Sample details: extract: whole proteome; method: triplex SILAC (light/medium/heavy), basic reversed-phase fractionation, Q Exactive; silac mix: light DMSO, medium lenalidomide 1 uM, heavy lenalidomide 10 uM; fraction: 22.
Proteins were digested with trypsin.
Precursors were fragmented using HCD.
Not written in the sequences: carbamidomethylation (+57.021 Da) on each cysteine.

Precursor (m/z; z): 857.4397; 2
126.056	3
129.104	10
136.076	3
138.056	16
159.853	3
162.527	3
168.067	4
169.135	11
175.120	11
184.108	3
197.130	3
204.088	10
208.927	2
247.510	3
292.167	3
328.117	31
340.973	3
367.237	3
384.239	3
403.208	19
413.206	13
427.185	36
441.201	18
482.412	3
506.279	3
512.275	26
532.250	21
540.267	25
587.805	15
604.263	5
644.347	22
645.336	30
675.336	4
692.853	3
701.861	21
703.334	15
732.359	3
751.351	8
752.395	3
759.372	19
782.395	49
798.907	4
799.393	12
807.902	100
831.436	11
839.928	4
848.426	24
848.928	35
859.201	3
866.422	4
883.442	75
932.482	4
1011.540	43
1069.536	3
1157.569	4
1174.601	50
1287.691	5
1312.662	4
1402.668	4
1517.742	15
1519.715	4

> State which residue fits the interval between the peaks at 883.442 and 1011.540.
Subtraction gives 128.098, which matches the residue mass of lysine (K) (128.095).

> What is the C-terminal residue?
Arginine [R].

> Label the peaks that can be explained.
136.076 is imm Y | 169.135 is a(2)+ | 175.120 is y(1)+ | 197.130 is b(2)+ | 292.167 is YK internal | 328.117 is PDD internal | 403.208 is y(3)+ | 427.185 is b(4)+ | 441.201 is PDDI internal | 512.275 is a(5)+ | 532.250 is y(4)+ | 540.267 is b(5)+ | 587.805 is y(9)++ | 604.263 is PDDIY internal | 644.347 is y(10)++ | 645.336 is y(5)+ | 675.336 is a(6)+ | 692.853 is y(11)-H2O++ | 701.861 is y(11)++ | 703.334 is b(6)+ | 732.359 is PDDIYK internal | 759.372 is y(12)++ | 782.395 is y(6)+ | 799.393 is y(13)-NH3++ | 807.902 is y(13)++ | 831.436 is b(7)+ | 848.426 is precursor-H2O++ | 848.928 is precursor-NH3++ | 866.422 is y(7)-NH3+ | 883.442 is y(7)+ | 932.482 is b(8)+ | 1011.540 is y(8)+ | 1069.536 is b(9)+ | 1157.569 is y(9)-NH3+ | 1174.601 is y(9)+ | 1287.691 is y(10)+ | 1517.742 is y(12)+

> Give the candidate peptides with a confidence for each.
VPDDIYKTHLENNR, probability 99%

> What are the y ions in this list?
y1, y3, y4, y5, y6, y7, y8, y9, y10, y11, y12 and y13.